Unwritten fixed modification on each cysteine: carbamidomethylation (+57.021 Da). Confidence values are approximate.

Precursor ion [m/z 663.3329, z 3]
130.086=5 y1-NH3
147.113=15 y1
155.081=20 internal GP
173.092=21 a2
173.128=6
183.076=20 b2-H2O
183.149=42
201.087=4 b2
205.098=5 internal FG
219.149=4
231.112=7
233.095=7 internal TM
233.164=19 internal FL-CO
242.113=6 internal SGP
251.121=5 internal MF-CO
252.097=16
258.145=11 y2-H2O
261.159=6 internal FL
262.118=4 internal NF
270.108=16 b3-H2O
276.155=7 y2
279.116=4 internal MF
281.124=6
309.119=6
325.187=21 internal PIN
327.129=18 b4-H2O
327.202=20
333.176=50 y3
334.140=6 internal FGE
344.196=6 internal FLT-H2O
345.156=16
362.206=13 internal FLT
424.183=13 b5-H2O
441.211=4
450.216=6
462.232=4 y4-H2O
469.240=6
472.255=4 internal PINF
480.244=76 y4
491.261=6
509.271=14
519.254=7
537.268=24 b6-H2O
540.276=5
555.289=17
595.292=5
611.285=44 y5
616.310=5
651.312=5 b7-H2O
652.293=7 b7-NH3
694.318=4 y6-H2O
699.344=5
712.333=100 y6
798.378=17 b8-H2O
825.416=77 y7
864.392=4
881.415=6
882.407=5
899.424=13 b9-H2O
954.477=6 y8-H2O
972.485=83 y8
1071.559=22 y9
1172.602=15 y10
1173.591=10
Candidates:
#1 EASGPINFTVFLTMFGEK: 99%
Formula: C92H138N20O27S | Monoisotopic mass: 1986.9761 Da | Matched intensity: 78% | Cleavages seen: 11 of 17 | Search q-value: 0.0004

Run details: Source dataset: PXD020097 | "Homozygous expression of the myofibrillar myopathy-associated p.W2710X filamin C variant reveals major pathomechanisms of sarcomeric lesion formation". The analysed material came from Mus musculus. Sample details: material: soleus muscle fiber sarcoplasm, laser-microdissected; extract: tryptic digest. Cleaved with trypsin. What were the spectra measured on? Q Exactive.